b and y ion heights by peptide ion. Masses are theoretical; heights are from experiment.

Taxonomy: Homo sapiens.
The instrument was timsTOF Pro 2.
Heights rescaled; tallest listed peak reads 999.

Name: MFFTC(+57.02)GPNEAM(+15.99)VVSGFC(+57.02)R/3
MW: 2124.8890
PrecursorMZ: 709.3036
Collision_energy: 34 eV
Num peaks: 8
279.116 999 b2
521.744 662 y9(2+)
527.232 882 b4
824.408 156 y7
955.380 130 b8
1042.481 324 y9
1084.423 675 b9
1171.523 454 y10

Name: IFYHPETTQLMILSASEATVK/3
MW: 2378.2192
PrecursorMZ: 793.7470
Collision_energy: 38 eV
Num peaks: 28
347.229 173 y3
418.266 346 y4
424.223 463 b3
444.716 61 b7(2+)
495.240 324 b8(2+)
547.309 140 y5
559.269 692 b9(2+)
561.282 273 b4
615.811 854 b10(2+)
634.341 564 y6
658.335 112 b5
681.332 134 b11(2+)
705.378 508 y7
737.874 279 b12(2+)
787.377 67 b6
792.410 999 y8
794.416 67 b13(2+)
796.932 268 y15(2+)
888.425 117 b7
905.494 636 y9
989.473 156 b8
1018.578 112 y10
1060.041 56 y19(2+)
1117.531 541 b9
1149.618 312 y11
1230.615 491 b10
1361.656 380 b11
1474.740 56 b12

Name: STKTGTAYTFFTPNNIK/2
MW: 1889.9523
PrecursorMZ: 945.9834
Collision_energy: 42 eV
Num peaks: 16
418.230 416 b4
475.251 200 b5
576.299 400 b6
585.336 166 y5
647.336 183 b7
686.383 166 y6
810.399 383 b8
833.452 682 y7
911.447 166 b9
980.520 682 y8
1081.568 966 y9
1205.584 882 b11
1244.631 216 y10
1306.631 350 b12
1315.668 999 y11
1574.785 366 y14

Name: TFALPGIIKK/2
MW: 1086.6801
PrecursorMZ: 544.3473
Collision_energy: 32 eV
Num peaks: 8
249.123 927 b2
275.208 602 y2
320.160 253 b3
388.292 120 y3
558.397 253 y5
655.450 999 y6
768.534 698 y7
839.571 493 y8